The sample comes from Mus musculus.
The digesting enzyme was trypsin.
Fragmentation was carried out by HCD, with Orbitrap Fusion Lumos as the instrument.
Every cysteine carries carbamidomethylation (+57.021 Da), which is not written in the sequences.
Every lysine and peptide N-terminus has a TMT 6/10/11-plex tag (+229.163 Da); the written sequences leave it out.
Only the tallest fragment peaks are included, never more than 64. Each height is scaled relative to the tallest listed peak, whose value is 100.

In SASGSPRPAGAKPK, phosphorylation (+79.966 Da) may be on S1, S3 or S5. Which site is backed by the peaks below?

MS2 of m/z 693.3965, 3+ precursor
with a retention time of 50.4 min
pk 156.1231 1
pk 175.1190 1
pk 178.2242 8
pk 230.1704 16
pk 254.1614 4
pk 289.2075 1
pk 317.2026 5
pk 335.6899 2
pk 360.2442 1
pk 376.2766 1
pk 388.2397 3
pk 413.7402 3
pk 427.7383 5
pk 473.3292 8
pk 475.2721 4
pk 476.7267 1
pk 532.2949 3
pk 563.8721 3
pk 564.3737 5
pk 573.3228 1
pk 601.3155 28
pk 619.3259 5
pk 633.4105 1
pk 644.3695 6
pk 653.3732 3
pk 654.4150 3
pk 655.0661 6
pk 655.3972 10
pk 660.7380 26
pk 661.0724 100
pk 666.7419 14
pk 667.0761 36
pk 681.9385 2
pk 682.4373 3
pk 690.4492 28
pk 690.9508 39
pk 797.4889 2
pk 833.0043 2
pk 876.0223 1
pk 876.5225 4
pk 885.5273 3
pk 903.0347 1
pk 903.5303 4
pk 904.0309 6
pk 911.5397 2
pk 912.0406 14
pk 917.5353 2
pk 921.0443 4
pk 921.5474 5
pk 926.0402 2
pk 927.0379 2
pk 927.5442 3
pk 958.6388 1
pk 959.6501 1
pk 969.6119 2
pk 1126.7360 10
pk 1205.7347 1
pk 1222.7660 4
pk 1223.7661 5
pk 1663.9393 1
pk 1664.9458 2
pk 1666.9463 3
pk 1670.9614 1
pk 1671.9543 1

SASGS(+79.97)PRPAGAKPK, with S5 as the site. The ion evidence from b3 at 475.2721 and b4 at 532.2949 matches a modified S5 and not a modification on S3. Looking at b1 at 317.2026, b2 at 388.2397 and b3 at 475.2721, the match is with S5, not with S1.

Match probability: 99%
Assigned peaks: 376.2766 = y1 | 473.3292 = y2 | 958.6388 = y5 | 1126.7360 = y7 | 563.8721 = y7^2 | 690.4492 = y9^2 | 317.2026 = b1 | 388.2397 = b2 | 475.2721 = b3 | 532.2949 = b4 | 476.7267 = b7^2 | 633.4105 = y8-NH3^2 | 681.9385 = y9-NH3^2 | 601.3155 = b5-H3PO4 | 427.7383 = b7-H3PO4^2 | 289.2075 = a1 | 360.2442 = a2 | 660.7380 = prec-H3PO4^3 | 654.4150 = int PAGAK | 230.1704 = cleaved tag | 682.4373 = y9-NH3^2 isotope | 690.9508 = y9^2 isotope | 959.6501 = y5 isotope